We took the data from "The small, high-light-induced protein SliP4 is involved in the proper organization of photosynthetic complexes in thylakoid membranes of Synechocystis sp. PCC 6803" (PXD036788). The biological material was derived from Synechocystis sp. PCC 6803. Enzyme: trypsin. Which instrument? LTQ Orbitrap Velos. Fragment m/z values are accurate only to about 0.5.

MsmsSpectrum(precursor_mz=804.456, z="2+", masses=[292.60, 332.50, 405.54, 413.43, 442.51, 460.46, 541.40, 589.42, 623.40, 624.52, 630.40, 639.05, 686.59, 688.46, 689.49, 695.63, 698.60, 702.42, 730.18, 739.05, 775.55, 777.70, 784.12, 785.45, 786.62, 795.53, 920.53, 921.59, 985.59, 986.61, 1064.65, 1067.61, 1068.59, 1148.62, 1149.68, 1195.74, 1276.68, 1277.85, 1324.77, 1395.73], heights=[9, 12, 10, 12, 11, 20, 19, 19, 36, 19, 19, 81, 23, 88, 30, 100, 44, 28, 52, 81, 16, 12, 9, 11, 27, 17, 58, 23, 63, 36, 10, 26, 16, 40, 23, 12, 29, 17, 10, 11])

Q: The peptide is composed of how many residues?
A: Residues: 14.

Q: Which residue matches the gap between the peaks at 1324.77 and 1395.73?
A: Measured gap 70.96 versus residue mass 71.04: a match to alanine (A).

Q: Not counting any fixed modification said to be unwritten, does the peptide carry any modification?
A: No modifications to list.

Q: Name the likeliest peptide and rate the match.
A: VLAEKFPSLYQLSL [99%]

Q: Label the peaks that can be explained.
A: 460.46 [y(4)+]; 623.40 [y(5)+]; 920.53 [y(8)+]; 1067.61 [y(9)+]; 1195.74 [y(10)+]; 1324.77 [y(11)+]; 1395.73 [y(12)+]; 698.60 [y(12)++]; 413.43 [b(4)+]; 541.40 [b(5)+]; 688.46 [b(6)+]; 785.45 [b(7)+]; 985.59 [b(9)+]; 1148.62 [b(10)+]; 1276.68 [b(11)+]; 639.05 [b(11)++]; 695.63 [b(12)++]; 739.05 [b(13)++]; 589.42 [y(10)-H2O++]; 795.53 [precursor-H2O++]; 624.52 [y(5)+ isotope]; 689.49 [b(6)+ isotope]; 921.59 [y(8)+ isotope]; 986.61 [b(9)+ isotope]; 1068.59 [y(9)+ isotope]; 1149.68 [b(10)+ isotope]; 1277.85 [b(11)+ isotope]

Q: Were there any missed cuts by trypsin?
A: Cleavage was missed after K5, for a total of 1.

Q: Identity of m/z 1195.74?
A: What appears at m/z 1195.74 is y(10)+, namely the last 10 residues (KFPSLYQLSL), charge 1+.

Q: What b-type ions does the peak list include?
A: b4, b5, b6, b7, b9, b10, b11, b12 and b13.